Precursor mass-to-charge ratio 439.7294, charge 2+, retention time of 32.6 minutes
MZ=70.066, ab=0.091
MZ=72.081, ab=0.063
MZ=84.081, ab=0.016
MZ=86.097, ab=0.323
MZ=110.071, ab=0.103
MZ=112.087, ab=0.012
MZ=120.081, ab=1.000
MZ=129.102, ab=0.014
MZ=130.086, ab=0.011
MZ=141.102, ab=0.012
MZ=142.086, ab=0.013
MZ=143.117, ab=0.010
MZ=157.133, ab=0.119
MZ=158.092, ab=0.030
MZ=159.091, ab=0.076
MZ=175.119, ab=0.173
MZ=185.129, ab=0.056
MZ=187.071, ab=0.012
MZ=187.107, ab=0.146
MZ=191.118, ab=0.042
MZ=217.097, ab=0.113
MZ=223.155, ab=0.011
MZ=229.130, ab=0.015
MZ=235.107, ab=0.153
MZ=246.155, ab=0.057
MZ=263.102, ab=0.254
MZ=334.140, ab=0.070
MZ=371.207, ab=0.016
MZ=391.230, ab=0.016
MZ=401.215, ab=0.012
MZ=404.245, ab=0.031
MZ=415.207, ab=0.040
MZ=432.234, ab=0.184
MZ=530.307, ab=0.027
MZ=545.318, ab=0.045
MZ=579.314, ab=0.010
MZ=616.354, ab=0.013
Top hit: FDALWAR (very strong, 99%)
Modified residues: none
Mass error: -0.4 ppm
Bond coverage: 5 of 6
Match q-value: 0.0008
Neutral mass: 877.444 Da
Matched peaks:
86.097,imm(L/I)
112.087,imm(R-NH3)
120.081,imm(F)
157.133,internal AL-CO
158.092,y1-NH3
159.091,imm(W)
175.119,y1
185.129,internal AL
187.071,internal DA
229.130,y2-NH3
235.107,a2
246.155,y2
263.102,b2
334.140,b3
371.207,internal ALW
415.207,y3-NH3
432.234,y3
545.318,y4
616.354,y5

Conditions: Cleavage enzyme: trypsin. Measured on Q Exactive.